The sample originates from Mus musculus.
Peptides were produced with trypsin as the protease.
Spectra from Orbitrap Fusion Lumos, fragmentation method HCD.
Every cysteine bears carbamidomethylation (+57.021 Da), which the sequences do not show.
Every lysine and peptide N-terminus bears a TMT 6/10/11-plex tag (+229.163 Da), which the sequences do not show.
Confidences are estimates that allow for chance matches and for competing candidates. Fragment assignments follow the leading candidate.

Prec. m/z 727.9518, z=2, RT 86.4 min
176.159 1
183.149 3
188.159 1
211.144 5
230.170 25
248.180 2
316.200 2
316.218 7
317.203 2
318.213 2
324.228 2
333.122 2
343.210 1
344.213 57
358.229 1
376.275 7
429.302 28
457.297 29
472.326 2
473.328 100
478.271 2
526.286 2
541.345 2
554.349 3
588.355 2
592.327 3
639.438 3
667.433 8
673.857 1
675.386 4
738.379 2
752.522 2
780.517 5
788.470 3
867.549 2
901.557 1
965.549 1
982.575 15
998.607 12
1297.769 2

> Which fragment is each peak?
376.275 [y1 +K], 473.328 [y2 +P], 588.355 [y3 +D], 675.386 [y4 +S], 788.470 [y5 +I], 901.557 [y6 +L], 998.607 [y7 +P], 344.213 [b1 +N], 457.297 [b2 +I], 554.349 [b3 +P], 667.433 [b4 +L], 780.517 [b5 +I], 867.549 [b6 +S], 982.575 [b7 +D], 965.549 [b7-NH3], 316.218 [a1], 429.302 [a2], 639.438 [a4], 752.522 [a5], 183.149 [int(IP-CO)], 211.144 [int(IP)], 324.228 [int(IPL)], 526.286 [int(PLISD)], 230.170 [tag ion]

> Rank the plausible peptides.
NIPLISDPK (confident, 99%)

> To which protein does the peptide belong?
Peroxiredoxin-1 (Prdx1, P35700), residues 101 to 109.

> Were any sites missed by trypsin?
None present.